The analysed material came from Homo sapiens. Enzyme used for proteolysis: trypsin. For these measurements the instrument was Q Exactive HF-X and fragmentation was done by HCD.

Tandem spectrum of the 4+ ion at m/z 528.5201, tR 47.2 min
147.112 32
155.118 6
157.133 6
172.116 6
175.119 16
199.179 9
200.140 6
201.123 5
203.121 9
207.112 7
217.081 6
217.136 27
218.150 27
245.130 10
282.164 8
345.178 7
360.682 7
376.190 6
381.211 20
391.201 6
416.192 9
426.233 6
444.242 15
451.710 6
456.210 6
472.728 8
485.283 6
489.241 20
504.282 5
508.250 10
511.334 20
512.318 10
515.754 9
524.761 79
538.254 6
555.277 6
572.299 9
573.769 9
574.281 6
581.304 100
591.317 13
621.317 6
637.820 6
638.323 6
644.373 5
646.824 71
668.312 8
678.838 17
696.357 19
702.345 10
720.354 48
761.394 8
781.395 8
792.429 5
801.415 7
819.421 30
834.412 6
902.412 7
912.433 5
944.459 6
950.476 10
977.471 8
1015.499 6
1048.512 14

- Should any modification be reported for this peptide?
  No modifications to list.

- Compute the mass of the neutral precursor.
  Evaluating 4 × (m/z − 1.00728) gives 2110.051 Da.

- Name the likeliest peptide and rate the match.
  TDKVFEVMLATDRSHYAK
Reliability: 99%
Other contenders: -

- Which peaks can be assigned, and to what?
  - 581.304: y10(2+)
- 524.761: y9(2+)
- 646.824: y11(2+)
- 720.354: b6
- 147.112: y1
- 819.421: b7
- 217.136: int. ML-28
- 218.150: y2
- 381.211: y3
- 489.241: y8(2+)
- 696.357: y12(2+)
- 444.242: b4
- 1048.512: y9
- 591.317: b5
- 702.345: b6-18
- 245.130: int. ML
- 950.476: b8
- 515.754: y9-18(2+)
- 572.299: y10-18(2+)
- 761.394: y6
- 977.471: y8
- 360.682: b6(2+)
- 801.415: b7-18
- 345.178: b3
- 426.233: b4-18
- 217.081: b2
- 200.140: y2-18
- 574.281: b5-17
- 638.323: y11-18(2+) M+1
- 637.820: y11-18(2+)
- 834.412: y14(2+)
- 201.123: y2-17
- 504.282: int. KVFE

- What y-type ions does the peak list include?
  y1, y2, y3, y6, y8, y9, y10, y11, y12 and y14.